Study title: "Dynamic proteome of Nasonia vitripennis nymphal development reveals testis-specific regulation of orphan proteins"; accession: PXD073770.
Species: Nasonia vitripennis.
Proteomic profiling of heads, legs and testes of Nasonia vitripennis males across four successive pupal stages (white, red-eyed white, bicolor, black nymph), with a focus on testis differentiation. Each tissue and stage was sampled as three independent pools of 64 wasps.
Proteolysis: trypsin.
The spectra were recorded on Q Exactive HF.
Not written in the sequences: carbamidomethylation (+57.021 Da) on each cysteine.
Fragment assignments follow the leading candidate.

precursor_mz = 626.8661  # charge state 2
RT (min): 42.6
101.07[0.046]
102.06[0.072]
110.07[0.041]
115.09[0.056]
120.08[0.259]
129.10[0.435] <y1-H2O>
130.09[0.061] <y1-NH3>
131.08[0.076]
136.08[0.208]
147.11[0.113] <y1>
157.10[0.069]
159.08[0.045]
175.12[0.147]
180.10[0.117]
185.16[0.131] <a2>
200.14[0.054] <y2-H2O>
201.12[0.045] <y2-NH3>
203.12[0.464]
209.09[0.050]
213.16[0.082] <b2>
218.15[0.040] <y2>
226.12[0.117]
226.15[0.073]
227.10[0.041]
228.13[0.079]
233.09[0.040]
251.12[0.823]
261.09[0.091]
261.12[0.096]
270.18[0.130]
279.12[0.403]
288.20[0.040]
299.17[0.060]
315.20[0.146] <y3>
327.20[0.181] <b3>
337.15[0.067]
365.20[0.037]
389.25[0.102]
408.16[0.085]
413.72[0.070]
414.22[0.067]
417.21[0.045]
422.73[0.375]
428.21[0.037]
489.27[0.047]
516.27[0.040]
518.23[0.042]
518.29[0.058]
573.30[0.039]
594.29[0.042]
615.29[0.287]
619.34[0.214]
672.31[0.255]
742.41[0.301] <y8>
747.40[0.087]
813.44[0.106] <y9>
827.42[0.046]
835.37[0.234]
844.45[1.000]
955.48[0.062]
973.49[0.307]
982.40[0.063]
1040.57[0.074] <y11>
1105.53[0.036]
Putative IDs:
#1 IVNLAPSGSVPAK - 90%
Modifications: none | Molecular formula: C56H97N15O17 | Matched intensity: 19% | Bond coverage: 7 of 12 | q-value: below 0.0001 | Neutral mass: 1251.718 Da
Another precursor seems to contribute: FMEPQTETIR, charge 2, m/z 626.31; its peaks: 175.12 y1 | 279.12 b2 | 288.20 y2 | 389.25 y3 | 408.16 b3 | 518.29 y4 | 619.34 y5 | 747.40 y6 | 844.45 y7 | 973.49 y8